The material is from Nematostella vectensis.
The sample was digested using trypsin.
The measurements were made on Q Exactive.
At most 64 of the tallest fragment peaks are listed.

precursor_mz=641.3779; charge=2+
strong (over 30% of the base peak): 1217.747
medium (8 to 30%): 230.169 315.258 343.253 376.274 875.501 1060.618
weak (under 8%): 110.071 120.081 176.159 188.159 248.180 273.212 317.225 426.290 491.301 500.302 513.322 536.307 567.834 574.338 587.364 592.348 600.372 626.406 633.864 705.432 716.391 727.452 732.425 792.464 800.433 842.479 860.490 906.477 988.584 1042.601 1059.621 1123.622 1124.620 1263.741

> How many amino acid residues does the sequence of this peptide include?
7 residues in total.

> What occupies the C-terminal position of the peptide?
That is lysine (K).

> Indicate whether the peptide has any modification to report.
Yes, namely a TMT 6/10/11-plex tag on the N-terminus, oxidation on M2 and a TMT 6/10/11-plex tag on K7.

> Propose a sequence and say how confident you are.
1) [+229.1629]-LM[+15.9949]SLTDK[+229.1629] (0.99)

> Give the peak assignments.
y1: 376.274
y2: 491.301
y3: 592.348
y4: 705.432
y5: 792.464
b1: 343.253
b6: 906.477
y3-H2O: 574.338
y6-CH4SO: 875.501
b2-CH4SO: 426.290
b3-CH4SO: 513.322
b4-CH4SO: 626.406
b5-CH4SO: 727.452
b6-CH4SO: 842.479
a1: 315.258
tag ion: 230.169

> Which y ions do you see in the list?
y1, y2, y3, y4 and y5.

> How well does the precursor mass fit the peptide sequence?
theoretical_mz=641.3781; error=-0.3 ppm.

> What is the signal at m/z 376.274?
That peak, m/z 376.274, is y1: the last residue (K), charge 1+.